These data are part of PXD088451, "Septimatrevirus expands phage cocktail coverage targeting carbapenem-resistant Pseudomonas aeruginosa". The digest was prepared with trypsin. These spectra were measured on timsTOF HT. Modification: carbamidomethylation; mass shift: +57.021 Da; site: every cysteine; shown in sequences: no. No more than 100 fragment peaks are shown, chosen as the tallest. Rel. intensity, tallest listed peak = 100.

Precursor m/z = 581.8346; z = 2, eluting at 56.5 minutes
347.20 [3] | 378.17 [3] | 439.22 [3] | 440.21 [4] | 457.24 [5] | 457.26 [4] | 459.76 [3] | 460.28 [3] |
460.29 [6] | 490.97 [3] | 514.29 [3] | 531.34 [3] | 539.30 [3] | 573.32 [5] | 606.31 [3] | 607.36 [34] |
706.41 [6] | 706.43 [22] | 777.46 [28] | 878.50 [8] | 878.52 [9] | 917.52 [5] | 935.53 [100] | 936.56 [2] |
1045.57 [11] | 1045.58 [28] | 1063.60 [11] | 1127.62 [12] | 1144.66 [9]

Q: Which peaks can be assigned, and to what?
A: y3+ = 347.20; b5-H2O+ = 439.22; b5-NH3+ = 440.21; b5+ = 457.24; y9-NH3++ = 459.76; y4+ = 460.29; parent-NH3++ = 573.32; y5+ = 607.36; y6+ = 706.43; y7+ = 777.46; y8+ = 878.50; b9+ = 917.52; y9+ = 935.53; y10-H2O+ = 1045.58; y10+ = 1063.60

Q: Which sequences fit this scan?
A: VQGTAVFLTAR (confidence 99%)